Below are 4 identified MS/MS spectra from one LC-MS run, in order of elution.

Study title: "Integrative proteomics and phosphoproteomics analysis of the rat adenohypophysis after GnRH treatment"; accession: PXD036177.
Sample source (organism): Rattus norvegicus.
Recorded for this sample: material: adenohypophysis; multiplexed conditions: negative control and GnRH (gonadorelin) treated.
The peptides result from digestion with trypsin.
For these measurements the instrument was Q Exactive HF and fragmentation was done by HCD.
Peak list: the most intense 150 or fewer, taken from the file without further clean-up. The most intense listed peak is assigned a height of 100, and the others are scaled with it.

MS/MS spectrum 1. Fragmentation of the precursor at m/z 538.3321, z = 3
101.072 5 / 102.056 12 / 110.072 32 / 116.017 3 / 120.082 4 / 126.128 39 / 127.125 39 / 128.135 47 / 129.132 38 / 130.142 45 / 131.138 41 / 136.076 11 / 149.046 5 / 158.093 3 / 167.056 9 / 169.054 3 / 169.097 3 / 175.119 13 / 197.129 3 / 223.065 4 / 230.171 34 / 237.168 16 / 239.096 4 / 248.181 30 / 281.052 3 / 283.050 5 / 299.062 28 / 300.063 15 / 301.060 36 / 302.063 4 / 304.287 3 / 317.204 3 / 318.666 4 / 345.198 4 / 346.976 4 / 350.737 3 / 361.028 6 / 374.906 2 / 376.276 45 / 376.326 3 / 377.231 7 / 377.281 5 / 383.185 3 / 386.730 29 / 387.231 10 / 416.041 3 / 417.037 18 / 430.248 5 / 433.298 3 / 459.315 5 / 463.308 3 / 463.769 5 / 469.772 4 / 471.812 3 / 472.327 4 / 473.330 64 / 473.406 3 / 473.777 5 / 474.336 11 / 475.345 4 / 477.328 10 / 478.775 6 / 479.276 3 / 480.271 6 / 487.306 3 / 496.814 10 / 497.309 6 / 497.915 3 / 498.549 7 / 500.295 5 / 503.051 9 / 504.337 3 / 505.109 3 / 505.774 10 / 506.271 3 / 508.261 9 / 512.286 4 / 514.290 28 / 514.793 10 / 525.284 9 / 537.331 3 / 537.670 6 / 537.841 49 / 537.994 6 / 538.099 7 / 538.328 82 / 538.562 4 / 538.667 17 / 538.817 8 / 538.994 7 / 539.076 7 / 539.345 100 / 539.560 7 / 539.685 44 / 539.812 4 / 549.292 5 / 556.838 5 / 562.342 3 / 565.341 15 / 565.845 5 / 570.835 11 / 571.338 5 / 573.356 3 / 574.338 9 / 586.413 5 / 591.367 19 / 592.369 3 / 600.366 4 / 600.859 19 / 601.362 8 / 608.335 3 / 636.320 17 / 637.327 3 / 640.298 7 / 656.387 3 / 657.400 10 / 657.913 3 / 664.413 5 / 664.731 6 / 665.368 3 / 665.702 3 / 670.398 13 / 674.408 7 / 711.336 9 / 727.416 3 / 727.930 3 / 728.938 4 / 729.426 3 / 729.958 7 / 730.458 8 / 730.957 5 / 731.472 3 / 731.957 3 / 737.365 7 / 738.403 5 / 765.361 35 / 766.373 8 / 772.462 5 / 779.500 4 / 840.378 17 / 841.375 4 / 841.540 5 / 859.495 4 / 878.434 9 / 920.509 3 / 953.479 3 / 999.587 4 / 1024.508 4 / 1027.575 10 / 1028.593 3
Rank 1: (+229.16)-RLASDSPALPK(+229.16) [confident]
Elemental formula: C66[13C]8H127N17[15N]2O20
Monoisotopic mass: 1611.9714 Da
Neutral mass: 1611.974 Da
Matched peaks: 126.128 (reporter); 127.125 (reporter); 128.135 (reporter); 129.132 (reporter); 130.142 (reporter); 131.138 (reporter); 230.171 (tag ion); 237.168 (y2 2+); 376.276 (y1); 377.281 (y1 isotope); 386.730 (b5 2+); 387.231 (b5 2+ isotope); 430.248 (b6 2+); 469.772 (b7-H2O 2+); 473.330 (y2); 474.336 (y2 isotope); 478.775 (b7 2+); 479.276 (b7 2+ isotope); 505.774 (b8-NH3 2+); 514.290 (b8 2+); 514.793 (b8 2+ isotope); 538.328 (prec 3+); 538.667 (prec 3+ isotope); 570.835 (b9 2+); 571.338 (b9 2+ isotope); 586.413 (y3); 772.462 (b5); 841.540 (y6); 859.495 (b6); 999.587 (a8); 1027.575 (b8)

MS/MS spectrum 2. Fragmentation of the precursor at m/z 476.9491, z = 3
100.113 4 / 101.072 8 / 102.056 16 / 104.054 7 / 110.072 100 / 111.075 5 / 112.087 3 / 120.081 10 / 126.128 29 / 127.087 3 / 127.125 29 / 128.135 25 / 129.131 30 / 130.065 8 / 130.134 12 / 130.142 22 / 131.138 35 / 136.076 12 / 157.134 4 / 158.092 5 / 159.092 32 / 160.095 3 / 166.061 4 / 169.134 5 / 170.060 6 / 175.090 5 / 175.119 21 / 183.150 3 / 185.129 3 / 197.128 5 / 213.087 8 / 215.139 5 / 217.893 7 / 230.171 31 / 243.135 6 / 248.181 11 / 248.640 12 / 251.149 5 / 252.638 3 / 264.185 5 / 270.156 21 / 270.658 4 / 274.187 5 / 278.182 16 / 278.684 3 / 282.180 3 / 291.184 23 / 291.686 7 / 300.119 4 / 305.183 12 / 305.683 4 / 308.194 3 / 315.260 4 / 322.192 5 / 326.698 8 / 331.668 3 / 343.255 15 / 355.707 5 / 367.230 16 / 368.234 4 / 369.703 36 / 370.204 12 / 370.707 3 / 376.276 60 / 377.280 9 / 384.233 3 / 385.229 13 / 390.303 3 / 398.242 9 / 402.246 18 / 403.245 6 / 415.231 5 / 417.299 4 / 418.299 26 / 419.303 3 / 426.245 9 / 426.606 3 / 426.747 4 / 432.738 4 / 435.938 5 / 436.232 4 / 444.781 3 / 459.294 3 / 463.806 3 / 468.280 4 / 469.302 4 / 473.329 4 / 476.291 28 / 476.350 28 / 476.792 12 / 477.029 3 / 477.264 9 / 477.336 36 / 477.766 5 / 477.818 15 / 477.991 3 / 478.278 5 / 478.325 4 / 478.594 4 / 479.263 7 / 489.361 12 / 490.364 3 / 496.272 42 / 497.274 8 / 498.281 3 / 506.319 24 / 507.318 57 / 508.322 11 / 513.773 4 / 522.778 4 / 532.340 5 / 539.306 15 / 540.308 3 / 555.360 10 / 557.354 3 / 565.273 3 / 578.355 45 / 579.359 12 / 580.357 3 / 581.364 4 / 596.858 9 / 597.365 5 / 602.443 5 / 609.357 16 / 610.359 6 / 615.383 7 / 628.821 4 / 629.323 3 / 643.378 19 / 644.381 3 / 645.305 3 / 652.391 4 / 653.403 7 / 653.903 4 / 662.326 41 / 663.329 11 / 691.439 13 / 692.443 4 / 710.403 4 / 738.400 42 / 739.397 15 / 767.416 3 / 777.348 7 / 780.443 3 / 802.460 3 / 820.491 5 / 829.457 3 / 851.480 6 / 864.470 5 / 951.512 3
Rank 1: (+229.16)-HEIELAMK(+229.16) [confident]
Elemental formula: C58[13C]8H111N13[15N]2O17S
Monoisotopic mass: 1427.8212 Da
Neutral mass: 1427.825 Da
Matched peaks: 102.056 (imm E); 104.054 (imm M); 110.072 (imm H); 111.075 (imm H isotope); 126.128 (reporter); 127.125 (reporter); 128.135 (reporter); 129.131 (reporter); 130.134 (reporter); 130.142 (reporter); 131.138 (reporter); 157.134 (internal LA-CO); 185.129 (internal LA); 215.139 (internal EI-CO); 230.171 (tag ion); 243.135 (internal EI); 248.640 (b2 2+); 305.183 (b3 2+); 305.683 (b3 2+ isotope); 367.230 (b1); 368.234 (b1 isotope); 369.703 (b4 2+); 370.204 (b4 2+ isotope); 370.707 (b4 2+ 2nd isotope); 376.276 (y1); 377.280 (y1 isotope); 426.245 (b5 2+); 426.747 (b5 2+ isotope); 468.280 (a2); 496.272 (b2); 497.274 (b2 isotope); 498.281 (b2 2nd isotope); 507.318 (y2); 508.322 (y2 isotope); 578.355 (y3); 579.359 (y3 isotope); 580.357 (y3 2nd isotope); 581.364 (a3); 609.357 (b3); 610.359 (b3 isotope); 691.439 (y4); 692.443 (y4 isotope); 710.403 (a4); 738.400 (b4); 739.397 (b4 isotope); 851.480 (b5)
Another precursor seems to contribute: (+229.16)-LYHWQSPDIHQVR (4+), giving 175.119 (y1); 274.187 (y2); 402.246 (y3); 506.319 (b2); 539.306 (y4); 643.378 (b3); 652.391 (y5); 767.416 (y6); 829.457 (b4); 864.470 (y7)

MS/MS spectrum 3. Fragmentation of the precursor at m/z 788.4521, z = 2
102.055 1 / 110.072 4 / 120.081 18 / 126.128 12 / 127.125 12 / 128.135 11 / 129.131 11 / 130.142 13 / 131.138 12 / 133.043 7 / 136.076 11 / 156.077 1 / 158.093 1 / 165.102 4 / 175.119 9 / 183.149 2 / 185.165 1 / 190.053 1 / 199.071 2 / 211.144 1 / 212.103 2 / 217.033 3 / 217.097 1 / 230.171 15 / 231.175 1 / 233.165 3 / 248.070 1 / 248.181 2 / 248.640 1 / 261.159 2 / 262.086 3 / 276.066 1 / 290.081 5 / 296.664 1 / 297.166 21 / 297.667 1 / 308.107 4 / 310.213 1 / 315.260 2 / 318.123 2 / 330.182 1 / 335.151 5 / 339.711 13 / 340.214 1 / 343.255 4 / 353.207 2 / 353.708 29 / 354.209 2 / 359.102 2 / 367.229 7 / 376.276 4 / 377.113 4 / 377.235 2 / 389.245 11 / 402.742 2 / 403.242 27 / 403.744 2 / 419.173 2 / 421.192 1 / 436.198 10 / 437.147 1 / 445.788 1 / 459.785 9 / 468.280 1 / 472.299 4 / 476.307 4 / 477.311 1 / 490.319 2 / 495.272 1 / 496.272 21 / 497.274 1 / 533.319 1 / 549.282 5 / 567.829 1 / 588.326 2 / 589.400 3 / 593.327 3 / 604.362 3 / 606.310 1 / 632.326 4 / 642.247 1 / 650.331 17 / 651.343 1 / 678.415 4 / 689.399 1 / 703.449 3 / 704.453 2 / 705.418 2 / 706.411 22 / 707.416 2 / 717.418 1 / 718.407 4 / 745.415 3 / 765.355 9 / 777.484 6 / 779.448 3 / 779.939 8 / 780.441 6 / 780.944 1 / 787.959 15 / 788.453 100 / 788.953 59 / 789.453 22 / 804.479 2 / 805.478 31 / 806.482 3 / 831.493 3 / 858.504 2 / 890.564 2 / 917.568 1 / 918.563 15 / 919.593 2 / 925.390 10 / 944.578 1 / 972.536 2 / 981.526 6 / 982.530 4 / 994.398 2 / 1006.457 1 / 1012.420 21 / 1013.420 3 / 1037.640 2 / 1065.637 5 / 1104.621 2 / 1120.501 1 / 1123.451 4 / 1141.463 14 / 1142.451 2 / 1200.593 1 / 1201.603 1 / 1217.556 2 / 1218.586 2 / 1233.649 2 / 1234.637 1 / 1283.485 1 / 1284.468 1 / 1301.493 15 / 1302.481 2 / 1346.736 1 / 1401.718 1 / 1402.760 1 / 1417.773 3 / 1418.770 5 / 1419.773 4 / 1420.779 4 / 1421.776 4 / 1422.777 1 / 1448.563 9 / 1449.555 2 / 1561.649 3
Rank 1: (+229.16)-LEC(+57.02)LLNNNK(+229.16) [fairly confident]
Elemental formula: C62[13C]8H120N16[15N]2O20S
Monoisotopic mass: 1574.8856 Da
Neutral mass: 1574.890 Da
Matched peaks: 102.055 (imm E); 126.128 (reporter); 127.125 (reporter); 128.135 (reporter); 129.131 (reporter); 130.142 (reporter); 131.138 (reporter); 133.043 (imm C(cam)); 230.171 (tag ion); 231.175 (tag ion isotope); 315.260 (a1); 343.255 (b1); 376.276 (y1); 472.299 (b2); 490.319 (y2); 604.362 (y3); 632.326 (b3); 717.418 (a4); 718.407 (y4); 745.415 (b4); 779.448 (prec-H2O 2+); 779.939 (prec-NH3 2+); 780.441 (prec-NH3 2+ isotope); 780.944 (prec-NH3 2+ 2nd isotope); 788.453 (prec 2+); 788.953 (prec 2+ isotope); 789.453 (prec 2+ 2nd isotope); 831.493 (y5); 858.504 (b5); 944.578 (y6); 972.536 (b6); 1104.621 (y7); 1233.649 (y8)
Another precursor seems to contribute: (+229.16)-HEPLVLFC(+57.02)ESC(+57.02)DTLTC(+57.02)R (3+), giving 175.119 (y1); 335.151 (y2); 436.198 (y3); 496.272 (b2); 549.282 (y4); 593.327 (b3); 650.331 (y5); 706.411 (b4); 765.355 (y6); 805.478 (b5); 918.563 (b6); 925.390 (y7); 1012.420 (y8); 1065.637 (b7); 1141.463 (y9); 1301.493 (y10); 1448.563 (y11); 1561.649 (y12)

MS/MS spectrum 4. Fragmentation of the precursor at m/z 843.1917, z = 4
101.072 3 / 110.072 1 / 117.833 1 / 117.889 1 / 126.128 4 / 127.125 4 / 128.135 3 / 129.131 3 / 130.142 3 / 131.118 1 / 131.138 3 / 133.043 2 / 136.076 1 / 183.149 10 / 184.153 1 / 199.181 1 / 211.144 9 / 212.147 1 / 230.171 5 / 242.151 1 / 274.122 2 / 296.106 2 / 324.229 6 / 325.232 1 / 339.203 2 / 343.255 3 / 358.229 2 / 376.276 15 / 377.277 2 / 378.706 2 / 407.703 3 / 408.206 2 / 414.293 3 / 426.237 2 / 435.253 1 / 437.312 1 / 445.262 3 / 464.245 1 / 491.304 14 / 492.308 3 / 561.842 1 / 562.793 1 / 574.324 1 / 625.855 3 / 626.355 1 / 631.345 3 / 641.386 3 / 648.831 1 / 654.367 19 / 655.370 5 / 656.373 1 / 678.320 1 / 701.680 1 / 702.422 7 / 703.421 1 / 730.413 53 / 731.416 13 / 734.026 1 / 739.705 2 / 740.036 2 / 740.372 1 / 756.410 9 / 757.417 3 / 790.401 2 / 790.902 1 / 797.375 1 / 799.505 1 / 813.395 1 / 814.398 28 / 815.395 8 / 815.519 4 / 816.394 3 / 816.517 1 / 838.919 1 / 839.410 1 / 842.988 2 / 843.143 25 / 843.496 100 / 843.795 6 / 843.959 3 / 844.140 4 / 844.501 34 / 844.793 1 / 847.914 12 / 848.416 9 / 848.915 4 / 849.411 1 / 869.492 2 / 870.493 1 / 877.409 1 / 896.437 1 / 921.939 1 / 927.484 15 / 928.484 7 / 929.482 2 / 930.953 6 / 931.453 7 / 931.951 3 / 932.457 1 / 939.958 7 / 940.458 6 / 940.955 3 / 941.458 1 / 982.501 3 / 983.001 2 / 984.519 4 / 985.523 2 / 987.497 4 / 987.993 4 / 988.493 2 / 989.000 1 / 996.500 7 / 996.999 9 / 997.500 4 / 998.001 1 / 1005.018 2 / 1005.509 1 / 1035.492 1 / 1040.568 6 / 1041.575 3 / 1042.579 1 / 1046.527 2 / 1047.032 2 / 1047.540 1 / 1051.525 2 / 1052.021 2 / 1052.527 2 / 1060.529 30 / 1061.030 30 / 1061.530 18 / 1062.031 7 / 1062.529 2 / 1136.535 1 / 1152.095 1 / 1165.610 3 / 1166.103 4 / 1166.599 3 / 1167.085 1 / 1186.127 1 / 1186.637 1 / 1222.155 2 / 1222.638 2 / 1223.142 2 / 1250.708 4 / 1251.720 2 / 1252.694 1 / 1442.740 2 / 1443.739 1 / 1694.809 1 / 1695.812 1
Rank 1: (+229.16)-QSPVDIDTGTAQHDPSLQPLLIC(+57.02)YDK(+229.16) [confident]
Elemental formula: C142[13C]8H239N35[15N]2O48S
Monoisotopic mass: 3368.7328 Da
Neutral mass: 3368.738 Da
Matched peaks: 101.072 (imm Q); 110.072 (imm H); 126.128 (reporter); 127.125 (reporter); 128.135 (reporter); 129.131 (reporter); 130.142 (reporter); 131.138 (reporter); 133.043 (imm C(cam)); 136.076 (imm Y); 183.149 (internal PL-CO); 184.153 (internal PL-CO isotope); 211.144 (internal PL); 212.147 (internal PL isotope); 230.171 (tag ion); 242.151 (internal LQ); 274.122 (internal IC(+57.02)); 324.229 (internal PLL); 325.232 (internal PLL isotope); 339.203 (internal LQP); 358.229 (b1); 376.276 (y1); 377.277 (y1 isotope); 407.703 (y4 2+); 408.206 (y4 2+ isotope); 426.237 (internal PSLQ); 437.312 (internal PLLI); 445.262 (b2); 464.245 (y5 2+); 491.304 (y2); 492.308 (y2 isotope); 625.855 (y8 2+); 626.355 (y8 2+ isotope); 641.386 (b4); 654.367 (y3); 655.370 (y3 isotope); 656.373 (y3 2nd isotope); 756.410 (b5); 757.417 (b5 isotope); 790.401 (b13 2+); 790.902 (b13 2+ isotope); 797.375 (y4-NH3); 814.398 (y4); 815.395 (y4 isotope); 816.394 (y4 2nd isotope); 847.914 (b14 2+); 848.416 (b14 2+ isotope); 848.915 (b14 2+ 2nd isotope); 849.411 (b14 2+ 3rd isotope); 869.492 (b6); 870.493 (b6 isotope); 896.437 (b15 2+); 927.484 (y5); 928.484 (y5 isotope); 929.482 (y5 2nd isotope); 930.953 (b16-H2O 2+); 931.453 (b16-H2O 2+ isotope); 931.951 (b16-H2O 2+ 2nd isotope); 932.457 (b16-H2O 2+ 3rd isotope); 939.958 (b16 2+); 940.458 (b16 2+ isotope); 940.955 (b16 2+ 2nd isotope); 941.458 (b16 2+ 3rd isotope); 984.519 (b7); 985.523 (b7 isotope); 987.497 (b17-H2O 2+); 987.993 (b17-H2O 2+ isotope); 988.493 (b17-H2O 2+ 2nd isotope); 989.000 (b17-H2O 2+ 3rd isotope); 996.500 (b17 2+); 996.999 (b17 2+ isotope); 997.500 (b17 2+ 2nd isotope); 998.001 (b17 2+ 3rd isotope); 1040.568 (y6); 1041.575 (y6 isotope); 1042.579 (y6 2nd isotope); 1051.525 (b18-H2O 2+); 1052.021 (b18-H2O 2+ isotope); 1052.527 (b18-H2O 2+ 2nd isotope); 1060.529 (b18 2+); 1061.030 (b18 2+ isotope); 1061.530 (b18 2+ 2nd isotope); 1062.031 (b18 2+ 3rd isotope); 1250.708 (y8); 1251.720 (y8 isotope); 1442.740 (b12); 1443.739 (b12 isotope); 1694.809 (b14); 1695.812 (b14 isotope)